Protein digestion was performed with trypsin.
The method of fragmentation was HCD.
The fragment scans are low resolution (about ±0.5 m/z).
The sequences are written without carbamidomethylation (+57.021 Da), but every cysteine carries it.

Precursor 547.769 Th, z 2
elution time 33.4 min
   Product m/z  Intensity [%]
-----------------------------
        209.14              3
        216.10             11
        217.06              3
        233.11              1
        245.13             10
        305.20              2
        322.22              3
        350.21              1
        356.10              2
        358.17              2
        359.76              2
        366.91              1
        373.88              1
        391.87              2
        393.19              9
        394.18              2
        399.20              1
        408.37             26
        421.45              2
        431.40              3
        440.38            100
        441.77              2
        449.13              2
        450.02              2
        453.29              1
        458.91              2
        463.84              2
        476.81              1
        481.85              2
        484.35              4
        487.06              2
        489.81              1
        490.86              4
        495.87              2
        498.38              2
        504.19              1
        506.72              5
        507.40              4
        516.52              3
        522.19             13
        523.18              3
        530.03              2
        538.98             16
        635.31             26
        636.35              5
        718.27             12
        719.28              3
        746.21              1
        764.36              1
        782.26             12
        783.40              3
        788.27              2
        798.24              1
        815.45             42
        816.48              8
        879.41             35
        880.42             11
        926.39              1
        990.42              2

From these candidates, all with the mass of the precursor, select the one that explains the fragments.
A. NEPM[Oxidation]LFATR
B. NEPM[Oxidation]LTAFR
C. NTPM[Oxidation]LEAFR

Option C. Count the b and y ions that match: 1 for A, 3 for B and 10 for C.

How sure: confident, 99%
Fragment annotation: 216.10: b2, 322.22: y2, 393.19: y3, 394.18: y3 M+1, 440.38: y7++, 481.85: y8-H2O++, 490.86: y8++, 522.19: y4, 523.18: y4 M+1, 538.98: precursor-H2O++, 635.31: y5, 636.35: y5 M+1, 782.26: y6, 783.40: y6 M+1, 879.41: y7, 880.42: y7 M+1